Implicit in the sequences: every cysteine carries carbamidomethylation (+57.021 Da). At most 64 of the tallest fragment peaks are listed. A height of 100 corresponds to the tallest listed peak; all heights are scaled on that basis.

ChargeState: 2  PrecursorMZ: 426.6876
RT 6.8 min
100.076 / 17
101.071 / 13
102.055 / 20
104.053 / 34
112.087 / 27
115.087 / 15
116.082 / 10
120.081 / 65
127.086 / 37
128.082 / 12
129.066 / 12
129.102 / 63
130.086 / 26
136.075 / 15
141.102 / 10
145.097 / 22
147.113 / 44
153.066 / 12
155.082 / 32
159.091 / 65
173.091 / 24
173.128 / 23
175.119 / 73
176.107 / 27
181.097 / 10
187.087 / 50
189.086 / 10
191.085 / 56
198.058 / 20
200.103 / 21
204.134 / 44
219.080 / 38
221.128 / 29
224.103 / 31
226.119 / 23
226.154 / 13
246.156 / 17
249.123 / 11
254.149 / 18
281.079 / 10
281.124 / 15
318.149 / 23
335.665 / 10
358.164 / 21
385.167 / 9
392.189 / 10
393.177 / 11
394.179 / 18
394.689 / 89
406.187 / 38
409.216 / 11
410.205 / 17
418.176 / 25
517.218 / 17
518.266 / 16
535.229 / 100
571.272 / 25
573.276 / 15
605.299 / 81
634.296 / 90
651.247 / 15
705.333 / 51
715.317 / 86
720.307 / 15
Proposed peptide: M(ox)AVECAR (prob. 0.99)
Elemental formula: C32H57N11O12S2; Monoisotopic mass: 851.3630 Da; Bonds covered: 6 of 6; Residues the ladder does not order: none
Interpreted peaks:
102.055 imm(E)
104.053 imm(M)
112.087 imm(R-NH3)
155.082 b2-CH4SO
175.119 y1
191.085 a2
219.080 b2
246.156 y2
254.149 b3-CH4SO
318.149 b3
394.689 p-CH4SO++
406.187 y3
418.176 p-NH3++
517.218 y4-H2O
535.229 y4
634.296 y5
705.333 y6

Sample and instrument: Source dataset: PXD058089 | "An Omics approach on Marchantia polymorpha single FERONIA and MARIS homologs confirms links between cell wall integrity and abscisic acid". The analysed material came from Marchantia polymorpha. Experimental condition: run type: fraction series; material: thallus with rhizoids; pooled conditions: Tak-1, Tak-2, Mpfer-1, Mpmri-1; extract: strong cation exchange fractionation; fraction: SCX fraction 5. The enzyme used for digestion was trypsin. Data were collected with HCD fragmentation on Q Exactive Plus.